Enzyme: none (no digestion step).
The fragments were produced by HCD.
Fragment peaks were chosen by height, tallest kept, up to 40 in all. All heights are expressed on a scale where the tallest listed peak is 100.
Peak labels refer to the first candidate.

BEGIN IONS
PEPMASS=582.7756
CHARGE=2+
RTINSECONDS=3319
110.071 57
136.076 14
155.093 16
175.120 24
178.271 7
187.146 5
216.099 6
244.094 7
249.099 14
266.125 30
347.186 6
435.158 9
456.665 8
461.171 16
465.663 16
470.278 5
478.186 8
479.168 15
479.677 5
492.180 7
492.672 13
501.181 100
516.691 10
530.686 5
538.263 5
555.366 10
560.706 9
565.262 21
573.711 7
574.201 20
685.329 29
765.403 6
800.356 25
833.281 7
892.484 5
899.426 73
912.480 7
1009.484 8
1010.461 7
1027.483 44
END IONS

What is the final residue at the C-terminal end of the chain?
R, that is, arginine.

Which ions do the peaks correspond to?
175.12  y_1
538.26  y_4
685.33  y_5
800.36  y_6
899.43  y_7
1027.48  y_8
266.13  b_2
1009.48  y_8-H2O
1010.46  y_8-NH3
249.10  b_2-NH3
347.19  b_3-H2O
110.07  imm(H)

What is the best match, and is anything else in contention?
HQVDFTFDR
Confidence: very high, 99%

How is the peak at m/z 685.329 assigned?
The annotation at m/z 685.329 is y_5, which stands for the last 5 residues (FTFDR), charge 1+.